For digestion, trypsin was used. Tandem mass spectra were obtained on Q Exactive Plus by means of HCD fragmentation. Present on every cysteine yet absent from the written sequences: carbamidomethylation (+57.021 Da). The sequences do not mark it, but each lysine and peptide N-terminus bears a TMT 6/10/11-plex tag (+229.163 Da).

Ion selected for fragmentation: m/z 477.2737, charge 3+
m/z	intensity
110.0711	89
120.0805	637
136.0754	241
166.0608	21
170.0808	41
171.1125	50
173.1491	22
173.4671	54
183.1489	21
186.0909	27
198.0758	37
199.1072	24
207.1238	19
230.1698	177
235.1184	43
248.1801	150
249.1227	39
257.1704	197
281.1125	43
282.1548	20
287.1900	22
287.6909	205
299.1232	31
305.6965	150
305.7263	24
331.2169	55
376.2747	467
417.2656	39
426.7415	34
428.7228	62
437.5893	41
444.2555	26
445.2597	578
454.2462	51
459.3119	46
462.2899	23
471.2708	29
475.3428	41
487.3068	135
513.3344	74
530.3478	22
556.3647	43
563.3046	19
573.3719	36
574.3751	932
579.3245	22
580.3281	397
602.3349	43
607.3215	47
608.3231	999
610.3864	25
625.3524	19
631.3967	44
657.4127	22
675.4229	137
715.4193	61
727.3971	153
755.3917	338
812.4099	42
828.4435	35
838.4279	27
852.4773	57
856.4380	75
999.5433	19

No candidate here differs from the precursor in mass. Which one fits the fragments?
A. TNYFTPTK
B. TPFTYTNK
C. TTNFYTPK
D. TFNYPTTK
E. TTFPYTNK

Result: A, TNYFTPTK. Count the b and y ions that match: 9 for A, 2 for B, 5 for C, 4 for D and 3 for E.

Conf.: very strong
Marked peaks: 120.0805: immonium F | 136.0754: immonium Y | 171.1125: int(TP-CO) | 199.1072: int(TP) | 230.1698: tag ion | 249.1227: int(FT) | 287.6909: y3^2 | 331.2169: b1 | 376.2747: y1 | 417.2656: a2 | 445.2597: b2 | 459.3119: y2-H2O | 471.2708: p-H2O^3 | 556.3647: y3-H2O | 574.3751: y3 | 580.3281: a3 | 608.3231: b3 | 657.4127: y4-H2O | 675.4229: y4 | 727.3971: a4 | 755.3917: b4 | 828.4435: a5 | 838.4279: b5-H2O | 856.4380: b5